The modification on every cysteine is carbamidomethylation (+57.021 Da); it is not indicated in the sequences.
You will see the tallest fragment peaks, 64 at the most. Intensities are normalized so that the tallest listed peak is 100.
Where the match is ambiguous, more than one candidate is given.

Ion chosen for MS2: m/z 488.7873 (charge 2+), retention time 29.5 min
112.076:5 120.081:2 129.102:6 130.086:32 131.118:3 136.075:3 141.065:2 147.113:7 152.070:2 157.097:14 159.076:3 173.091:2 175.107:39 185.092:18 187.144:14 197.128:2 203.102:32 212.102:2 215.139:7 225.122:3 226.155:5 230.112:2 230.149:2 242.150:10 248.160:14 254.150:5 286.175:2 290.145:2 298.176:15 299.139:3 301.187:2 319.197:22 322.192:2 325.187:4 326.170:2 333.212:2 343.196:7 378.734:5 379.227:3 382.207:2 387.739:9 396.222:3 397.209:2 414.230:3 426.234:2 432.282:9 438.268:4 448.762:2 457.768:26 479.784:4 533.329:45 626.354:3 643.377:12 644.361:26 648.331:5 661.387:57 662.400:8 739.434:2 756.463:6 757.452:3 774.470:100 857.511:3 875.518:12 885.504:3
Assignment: TTLQTIATK
How sure: very strong
Mods: none | Precursor error: -0.0 ppm | Matched intensity: 81% | Bonds covered: 8 of 8 | Taxon: Homo sapiens | Precursor neutral mass: 975.560 Da | Residues whose order the peaks leave open: none
Peaks accounted for:
112.076 5 ?
120.081 2 ?
129.102 6 y1-H2O+
130.086 32 y1-NH3+
131.118 3 ?
136.075 3 ?
141.065 2 ?
147.113 7 y1+
152.070 2 ?
157.097 14 ?
159.076 3 ?
173.091 2 int AT
175.107 39 a2+
185.092 18 b2-H2O+
187.144 14 int TL-CO
197.128 2 int TL-H2O
203.102 32 b2+
212.102 2 int QT-H2O
215.139 7 int TL
225.122 3 ?
226.155 5 ?
230.112 2 int QT
230.149 2 y2-H2O+
242.150 10 int LQ
248.160 14 y2+
254.150 5 ?
286.175 2 int TIA
290.145 2 ?
298.176 15 b3-H2O+
299.139 3 ?
301.187 2 y3-H2O+
319.197 22 y3+
322.192 2 y6-H2O++
325.187 4 int TLQ-H2O
326.170 2 ?
333.212 2 ?
343.196 7 int TLQ
378.734 5 y7-H2O++
379.227 3 y7-NH3++
382.207 2 ?
387.739 9 y7++
396.222 3 ?
397.209 2 ?
414.230 3 ?
426.234 2 b4-H2O+
432.282 9 y4+
438.268 4 ?
448.762 2 ?
457.768 26 ?
479.784 4 p-H2O++
533.329 45 y5+
626.354 3 ?
643.377 12 y6-H2O+
644.361 26 y6-NH3+
648.331 5 ?
661.387 57 y6+
662.400 8 ?
739.434 2 ?
756.463 6 y7-H2O+
757.452 3 ?
774.470 100 y7+
857.511 3 y8-H2O+
875.518 12 y8+
885.504 3 ?

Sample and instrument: Species sampled: Homo sapiens. The peptide ions were fragmented by HCD.